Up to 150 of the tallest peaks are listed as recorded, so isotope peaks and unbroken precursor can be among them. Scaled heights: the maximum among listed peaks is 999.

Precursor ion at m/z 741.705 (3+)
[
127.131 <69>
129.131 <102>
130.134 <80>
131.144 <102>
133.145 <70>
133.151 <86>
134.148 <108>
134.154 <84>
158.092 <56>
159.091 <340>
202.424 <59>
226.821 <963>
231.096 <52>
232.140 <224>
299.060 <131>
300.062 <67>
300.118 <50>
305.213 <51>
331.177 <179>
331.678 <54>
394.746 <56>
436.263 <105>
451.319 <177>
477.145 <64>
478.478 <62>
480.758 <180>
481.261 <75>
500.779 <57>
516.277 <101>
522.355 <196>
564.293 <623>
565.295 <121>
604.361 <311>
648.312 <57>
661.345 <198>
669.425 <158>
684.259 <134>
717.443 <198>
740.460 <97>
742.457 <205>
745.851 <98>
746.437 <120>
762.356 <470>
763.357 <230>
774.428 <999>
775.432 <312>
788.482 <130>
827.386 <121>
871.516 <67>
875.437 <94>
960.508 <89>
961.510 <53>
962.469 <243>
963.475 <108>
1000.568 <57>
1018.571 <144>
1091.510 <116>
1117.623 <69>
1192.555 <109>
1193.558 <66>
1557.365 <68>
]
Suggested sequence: (tmtpro)-SGDPIWATESIGGMGLDGR
Reliability: 99%
Next best: -
Elemental formula: C89[13C]7H152N24[15N]2O32S; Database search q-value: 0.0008; Order not fixed by the main ion series: S1-D3, M14-D17, G18-R19
What each peak is:
| m/z | ion |
|---|---|
| 127.131 | reporter ion |
| 129.131 | reporter ion |
| 130.134 | reporter ion |
| 131.144 | reporter ion |
| 133.145 | reporter ion |
| 133.151 | reporter ion |
| 134.148 | reporter ion |
| 134.154 | reporter ion |
| 158.092 | y1-NH3 |
| 159.091 | W immonium |
| 231.096 | internal-TE |
| 232.140 | y2 |
| 305.213 | cleaved tag |
| 564.293 | b3 |
| 565.295 | b3 M+1 |
| 648.312 | y6 |
| 661.345 | b4 |
| 746.437 | a5 |
| 762.356 | y8 |
| 763.357 | y8 M+1 |
| 774.428 | b5 |
| 775.432 | b5 M+1 |
| 875.437 | y9 |
| 960.508 | b6 |
| 961.510 | b6 M+1 |
| 962.469 | y10 |
| 963.475 | y10 M+1 |
| 1091.510 | y11 |
| 1192.555 | y12 |
| 1193.558 | y12 M+1 |

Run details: Digestion enzyme: trypsin. The instrument in this experiment was Orbitrap Fusion Lumos.